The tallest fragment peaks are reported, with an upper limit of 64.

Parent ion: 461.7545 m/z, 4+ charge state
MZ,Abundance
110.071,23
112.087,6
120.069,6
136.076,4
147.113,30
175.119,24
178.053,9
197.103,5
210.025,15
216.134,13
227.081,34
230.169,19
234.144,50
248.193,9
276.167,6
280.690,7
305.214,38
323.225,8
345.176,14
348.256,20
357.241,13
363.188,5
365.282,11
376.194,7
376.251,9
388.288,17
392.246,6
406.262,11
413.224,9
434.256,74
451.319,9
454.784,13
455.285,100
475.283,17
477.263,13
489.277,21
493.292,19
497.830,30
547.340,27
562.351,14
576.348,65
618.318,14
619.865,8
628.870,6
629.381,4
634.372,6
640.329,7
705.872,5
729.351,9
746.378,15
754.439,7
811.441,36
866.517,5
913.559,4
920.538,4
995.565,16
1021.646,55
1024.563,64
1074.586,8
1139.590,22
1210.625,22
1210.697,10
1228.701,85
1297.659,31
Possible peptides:
1. [TMTpro]-ELSADGRPVTTHTR - 99%
Mods: a TMTpro tag on the N-terminus
Theoretical neutral mass: 1842.9873 Da
Mass error: +0.9 ppm
Matched intensity: 32%
Backbone bonds with an ion: 9 of 13
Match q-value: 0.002
Protein's organism: Rattus norvegicus
Precursor neutral mass: 1842.989 Da
Termini: one end was not made by the enzyme
Fragment ions:
b1 434.256
y9 1024.563
cleaved tag 305.214
y7 811.441
y12 1297.659
b2 547.340
y1 175.119
immonium H 110.071
y11 1210.625
y10 1139.590
a1 406.262
y3 413.224
y12-H2O^2 640.329
b3 634.372
y2 276.167
immonium R-NH3 112.087
y13^2 705.872

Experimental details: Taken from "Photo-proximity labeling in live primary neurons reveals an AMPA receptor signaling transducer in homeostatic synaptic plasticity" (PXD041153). This one is from Rattus norvegicus. Peptides were produced with trypsin as the protease. Instrument for these spectra: Orbitrap Exploris 480. Peaks come from MaxQuant's processed lists, in which most multiply charged fragments are given as 1+.